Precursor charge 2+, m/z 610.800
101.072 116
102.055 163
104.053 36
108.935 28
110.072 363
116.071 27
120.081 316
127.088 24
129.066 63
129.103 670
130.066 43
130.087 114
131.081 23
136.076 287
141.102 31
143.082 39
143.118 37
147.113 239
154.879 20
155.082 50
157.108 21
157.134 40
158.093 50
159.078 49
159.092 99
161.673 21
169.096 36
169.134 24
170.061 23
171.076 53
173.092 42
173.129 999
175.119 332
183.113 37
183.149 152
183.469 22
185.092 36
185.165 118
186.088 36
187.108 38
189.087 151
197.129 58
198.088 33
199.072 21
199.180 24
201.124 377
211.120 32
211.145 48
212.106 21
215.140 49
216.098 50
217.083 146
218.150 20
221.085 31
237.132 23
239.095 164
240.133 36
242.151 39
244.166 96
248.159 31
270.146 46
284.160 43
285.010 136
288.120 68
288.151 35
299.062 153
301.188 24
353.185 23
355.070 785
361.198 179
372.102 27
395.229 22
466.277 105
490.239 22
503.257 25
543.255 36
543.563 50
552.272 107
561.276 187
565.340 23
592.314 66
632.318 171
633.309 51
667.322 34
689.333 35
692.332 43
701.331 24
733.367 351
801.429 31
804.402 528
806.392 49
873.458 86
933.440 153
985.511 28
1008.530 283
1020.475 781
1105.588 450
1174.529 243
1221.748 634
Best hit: SISEATAAEWR (confidence 99%)
Modified residues: none
Chemical formula: C52H81N15O19
Share of listed intensity explained: 37%
Bonds covered: 9 of 10
From protein: Uncharacterized protein (Tb06.28P18.620, Q585N8)
Position in protein: 341-351
Precursor neutral mass: 1219.585 Da
Fragment ions: 173.129 is a2, 1020.475 is y9, 804.402 is y7, 201.124 is b2, 733.367 is y6, 175.119 is y1, 561.276 is y4, 361.198 is y2, 632.318 is y5, 102.055 is Imm-E, 933.440 is y8, 159.092 is Imm-W, 288.120 is int. SEA, 158.093 is y1-NH3, 270.146 is b3-H2O, 183.113 is b2-H2O, 288.151 is b3, 490.239 is y3, 157.108 is y1-H2O

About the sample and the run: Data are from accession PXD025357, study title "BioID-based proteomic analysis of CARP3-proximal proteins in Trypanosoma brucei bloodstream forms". This one is from Trypanosoma brucei. Protease used: trypsin. Instrument: Q Exactive. Charge deconvolution was applied to those fragments whose charge was readable.